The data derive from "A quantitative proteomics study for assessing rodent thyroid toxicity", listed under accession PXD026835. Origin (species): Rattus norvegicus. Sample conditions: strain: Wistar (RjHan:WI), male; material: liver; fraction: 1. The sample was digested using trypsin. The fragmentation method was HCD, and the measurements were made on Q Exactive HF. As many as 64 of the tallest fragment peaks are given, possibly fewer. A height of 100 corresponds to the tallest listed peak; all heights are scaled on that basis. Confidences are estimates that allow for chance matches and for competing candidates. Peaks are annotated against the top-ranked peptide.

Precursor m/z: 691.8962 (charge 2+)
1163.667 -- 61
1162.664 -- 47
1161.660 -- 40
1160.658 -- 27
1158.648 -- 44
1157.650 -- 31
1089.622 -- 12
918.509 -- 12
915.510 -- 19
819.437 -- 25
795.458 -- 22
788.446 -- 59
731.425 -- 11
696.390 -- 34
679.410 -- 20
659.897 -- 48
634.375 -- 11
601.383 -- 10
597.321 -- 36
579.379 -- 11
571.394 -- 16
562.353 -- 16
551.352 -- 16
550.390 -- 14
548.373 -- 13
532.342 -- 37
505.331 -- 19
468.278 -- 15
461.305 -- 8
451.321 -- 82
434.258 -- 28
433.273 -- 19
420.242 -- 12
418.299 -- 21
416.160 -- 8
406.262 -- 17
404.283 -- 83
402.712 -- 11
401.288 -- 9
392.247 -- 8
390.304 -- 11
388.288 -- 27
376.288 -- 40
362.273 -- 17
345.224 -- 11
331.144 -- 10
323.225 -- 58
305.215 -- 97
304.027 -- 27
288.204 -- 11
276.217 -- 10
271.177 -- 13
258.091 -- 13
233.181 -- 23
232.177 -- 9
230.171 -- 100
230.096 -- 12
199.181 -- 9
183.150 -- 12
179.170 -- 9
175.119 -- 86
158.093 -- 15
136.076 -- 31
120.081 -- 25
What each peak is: y1+ at 175.12, y2+ at 288.20, y3+ at 401.29, y5+ at 571.39, y6+ at 731.43, b1+ at 404.28, b2+ at 505.33, y1-NH3+ at 158.09, y2-NH3+ at 271.18, y8-CH4SO+ at 915.51, b5-CH4SO+ at 819.44, b6-CH4SO+ at 918.51, a1+ at 376.29, p-CH4SO++ at 659.90, intact tag at 305.22
Candidate: (tmtpro)-VTM(ox)C(cam)AVLLR
How sure: very high, 99%
Elemental formula: C53[13C]7H108N14[15N]2O16S2; Error: +2.3 ppm; Bonds covered: 7 of 8; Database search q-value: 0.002; Neutral mass: 1381.778 Da